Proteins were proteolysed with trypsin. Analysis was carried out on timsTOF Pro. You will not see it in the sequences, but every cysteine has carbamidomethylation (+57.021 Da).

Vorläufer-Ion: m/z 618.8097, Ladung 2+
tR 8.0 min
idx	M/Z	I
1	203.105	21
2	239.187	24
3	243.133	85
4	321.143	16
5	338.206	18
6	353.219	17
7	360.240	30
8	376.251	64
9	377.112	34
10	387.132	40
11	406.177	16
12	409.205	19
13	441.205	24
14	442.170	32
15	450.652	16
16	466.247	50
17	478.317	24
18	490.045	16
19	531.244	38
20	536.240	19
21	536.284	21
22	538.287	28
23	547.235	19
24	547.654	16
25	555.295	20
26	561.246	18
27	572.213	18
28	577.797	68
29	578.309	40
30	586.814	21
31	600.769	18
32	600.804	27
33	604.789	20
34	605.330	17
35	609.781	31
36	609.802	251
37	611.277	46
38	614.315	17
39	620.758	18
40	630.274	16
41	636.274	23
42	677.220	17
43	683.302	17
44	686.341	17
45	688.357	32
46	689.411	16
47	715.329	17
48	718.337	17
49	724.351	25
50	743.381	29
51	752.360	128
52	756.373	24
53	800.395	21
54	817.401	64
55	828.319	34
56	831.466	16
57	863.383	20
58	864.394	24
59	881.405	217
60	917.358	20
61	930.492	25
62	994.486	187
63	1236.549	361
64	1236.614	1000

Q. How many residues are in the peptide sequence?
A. Residue count: 10.

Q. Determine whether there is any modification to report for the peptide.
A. Reportable modification: yes; oxidation on M5.

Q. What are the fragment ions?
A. 243.133 b2+ | 338.206 b3-H2O+ | 376.251 y3+ | 377.112 internal M[Oxidation]ND | 409.205 y7-CH4SO++ | 441.205 y7++ | 586.814 p-CH4SO++ | 605.330 y5+ | 609.802 p-H2O++ | 688.357 y6-CH4SO+ | 752.360 y6+ | 817.401 y7-CH4SO+ | 863.383 y7-H2O+ | 881.405 y7+ | 930.492 y8-CH4SO+ | 994.486 y8+ | 1236.614 p+

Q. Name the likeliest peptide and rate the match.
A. ELIEM[Oxidation]NDTKK
Confidence: firm